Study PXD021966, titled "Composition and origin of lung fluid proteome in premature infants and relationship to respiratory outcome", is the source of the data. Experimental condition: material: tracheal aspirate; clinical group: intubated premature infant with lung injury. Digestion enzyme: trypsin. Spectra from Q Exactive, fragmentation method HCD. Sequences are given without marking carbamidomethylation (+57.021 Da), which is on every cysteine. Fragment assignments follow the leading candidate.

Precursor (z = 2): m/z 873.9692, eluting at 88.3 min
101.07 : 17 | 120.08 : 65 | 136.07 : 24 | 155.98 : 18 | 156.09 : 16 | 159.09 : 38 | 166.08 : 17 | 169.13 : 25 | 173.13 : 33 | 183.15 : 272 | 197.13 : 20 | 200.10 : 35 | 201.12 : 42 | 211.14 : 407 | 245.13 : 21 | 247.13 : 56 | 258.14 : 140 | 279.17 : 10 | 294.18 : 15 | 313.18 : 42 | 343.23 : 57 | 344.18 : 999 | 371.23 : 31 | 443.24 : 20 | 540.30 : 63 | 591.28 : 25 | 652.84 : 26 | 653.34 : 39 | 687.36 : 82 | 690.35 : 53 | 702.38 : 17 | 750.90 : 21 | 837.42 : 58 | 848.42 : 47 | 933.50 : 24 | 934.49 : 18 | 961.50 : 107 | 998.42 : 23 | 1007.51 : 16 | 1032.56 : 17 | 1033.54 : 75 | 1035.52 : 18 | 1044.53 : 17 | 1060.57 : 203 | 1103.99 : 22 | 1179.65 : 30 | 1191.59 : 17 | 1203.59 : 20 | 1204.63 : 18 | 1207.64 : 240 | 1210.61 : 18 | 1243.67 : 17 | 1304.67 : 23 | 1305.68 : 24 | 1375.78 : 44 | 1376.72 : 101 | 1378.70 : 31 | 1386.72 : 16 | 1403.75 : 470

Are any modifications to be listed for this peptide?
No, none.

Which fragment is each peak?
{"imm(F)": 120.08, "int(PV-CO)": 169.13, "a(2)": 173.13, "int(LP-CO)": 183.15, "int(PV)": 197.13, "b(2)": 201.12, "int(LP)": 211.14, "int(FP)": 245.13, "y(2)": 247.13, "b(3)": 258.14, "int(PVP)": 294.18, "a(4)": 343.23, "y(3)": 344.18, "b(4)": 371.23, "y(4)": 443.24, "y(5)": 540.30, "int(PENHI)": 591.28, "b(12) 2+": 652.84, "b(12) 2+ isotope": 653.34, "y(6)": 687.36, "int(PENHIV)": 690.35, "b(13) 2+": 702.38, "b(14) 2+": 750.90, "b(8)": 848.42, "a(9)": 933.50, "b(9)": 961.50, "b(10)": 1060.57, "b(11)": 1207.64, "b(12)": 1304.67, "b(12) isotope": 1305.68, "y(12)": 1376.72, "b(13)-NH3": 1386.72, "b(13)": 1403.75}

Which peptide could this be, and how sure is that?
SLGLPENHIVFPVPID (prob. 99%)

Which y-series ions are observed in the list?
y2, y3, y4, y5, y6 and y12.

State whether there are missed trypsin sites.
Zero.

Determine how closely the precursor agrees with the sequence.
Theory gives m/z 873.9749; the error is then -6.5 ppm.

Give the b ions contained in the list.
b2, b3, b4, b8, b9, b10, b11, b12, b13 and b14.